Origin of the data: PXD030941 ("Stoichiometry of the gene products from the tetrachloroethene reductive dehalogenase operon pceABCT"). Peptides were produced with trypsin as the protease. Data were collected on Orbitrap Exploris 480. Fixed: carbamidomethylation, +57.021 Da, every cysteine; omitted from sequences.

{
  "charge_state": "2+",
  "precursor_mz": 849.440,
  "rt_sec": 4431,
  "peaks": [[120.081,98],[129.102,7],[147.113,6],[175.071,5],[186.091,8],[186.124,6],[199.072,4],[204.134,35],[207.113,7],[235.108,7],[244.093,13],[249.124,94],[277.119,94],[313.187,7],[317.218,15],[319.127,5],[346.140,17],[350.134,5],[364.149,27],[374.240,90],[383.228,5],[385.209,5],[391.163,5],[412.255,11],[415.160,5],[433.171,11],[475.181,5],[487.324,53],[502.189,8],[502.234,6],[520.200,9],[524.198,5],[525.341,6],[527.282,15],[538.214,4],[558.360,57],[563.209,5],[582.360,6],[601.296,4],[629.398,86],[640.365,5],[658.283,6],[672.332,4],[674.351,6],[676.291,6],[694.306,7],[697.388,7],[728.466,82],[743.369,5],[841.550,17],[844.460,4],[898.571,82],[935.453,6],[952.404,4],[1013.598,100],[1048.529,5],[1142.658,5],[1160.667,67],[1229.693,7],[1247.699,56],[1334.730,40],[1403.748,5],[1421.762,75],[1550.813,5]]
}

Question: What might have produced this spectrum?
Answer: {"FESSSFDGLVAAIGLGK": "secure"}

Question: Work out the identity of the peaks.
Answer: immonium F = 120.081; y1-H2O+ = 129.102; y1+ = 147.113; SS internal = 175.071; y2-H2O+ = 186.124; y2+ = 204.134; SF-CO internal = 207.113; SF internal = 235.108; a2+ = 249.124; b2+ = 277.119; AAIG internal = 313.187; y3+ = 317.218; b3-H2O+ = 346.140; SFD internal = 350.134; b3+ = 364.149; y4+ = 374.240; DGLV internal = 385.209; b4-H2O+ = 433.171; y5+ = 487.324; b5-H2O+ = 520.200; b5+ = 538.214; y6+ = 558.360; y7+ = 629.398; y8+ = 728.466; y9+ = 841.550; y10+ = 898.571; b9-H2O+ = 952.404; y11+ = 1013.598; y12-H2O+ = 1142.658; y12+ = 1160.667; y13-H2O+ = 1229.693; y13+ = 1247.699; y14+ = 1334.730; y15-H2O+ = 1403.748; y15+ = 1421.762; y16+ = 1550.813

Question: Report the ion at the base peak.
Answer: The ion observed at m/z 1013.598 is y11+. It represents the last 11 residues (DGLVAAIGLGK), charge 1+.

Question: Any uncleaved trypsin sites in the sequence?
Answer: None were missed.